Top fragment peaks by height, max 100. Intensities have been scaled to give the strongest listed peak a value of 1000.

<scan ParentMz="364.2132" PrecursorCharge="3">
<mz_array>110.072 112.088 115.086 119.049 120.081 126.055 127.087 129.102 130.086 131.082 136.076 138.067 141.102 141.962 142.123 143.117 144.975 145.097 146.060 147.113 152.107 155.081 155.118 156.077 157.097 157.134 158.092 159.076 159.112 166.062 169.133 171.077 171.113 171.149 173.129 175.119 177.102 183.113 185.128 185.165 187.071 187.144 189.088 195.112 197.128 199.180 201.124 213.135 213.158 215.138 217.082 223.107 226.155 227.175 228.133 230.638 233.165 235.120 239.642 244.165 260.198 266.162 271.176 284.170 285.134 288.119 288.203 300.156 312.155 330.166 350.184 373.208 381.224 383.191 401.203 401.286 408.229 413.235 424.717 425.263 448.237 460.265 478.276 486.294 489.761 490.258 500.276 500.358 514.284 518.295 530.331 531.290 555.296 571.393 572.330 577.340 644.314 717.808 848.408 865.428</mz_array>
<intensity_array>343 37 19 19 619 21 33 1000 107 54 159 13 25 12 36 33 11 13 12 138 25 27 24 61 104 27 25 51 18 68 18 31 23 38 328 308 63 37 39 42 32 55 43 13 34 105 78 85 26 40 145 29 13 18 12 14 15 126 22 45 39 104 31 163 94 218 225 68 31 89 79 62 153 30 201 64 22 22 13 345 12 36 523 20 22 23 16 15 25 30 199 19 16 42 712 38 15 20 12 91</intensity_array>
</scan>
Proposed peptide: LTDALVPPHK
Chance of being right: 99%
Could also be: none close
Modifications: none
Formula: C50H83N13O14
Calculated mass: 1089.6182 Da
Intensity explained: 39%
Bond coverage: 8 of 9
Peak annotations: y1 at 147.11; y2 at 284.17; y3 at 381.22; y4 at 478.28; y4(2+) at 239.64; y5 at 577.34; b2 at 215.14; b3 at 330.17; b4 at 401.20; b5 at 514.28; y1-18 at 129.10; y1-17 at 130.09; y2-18 at 266.16; y4-18 at 460.27; b2-18 at 197.13; b3-18 at 312.16; b4-18 at 383.19; a2 at 187.14; a4 at 373.21; a5 at 486.29; TDA internal at 288.12; DAL internal at 300.16; imm(H) at 110.07

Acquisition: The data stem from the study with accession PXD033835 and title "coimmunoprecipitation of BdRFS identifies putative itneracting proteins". Origin (species): Brachypodium distachyon. Recorded for this sample: material: leaf; health: healthy; extract: co-immunoprecipitation eluate, in-gel trypsin digest. The proteins had been digested by trypsin. The data come from Q Exactive HF. Note that fragments of known charge are reported as if singly charged.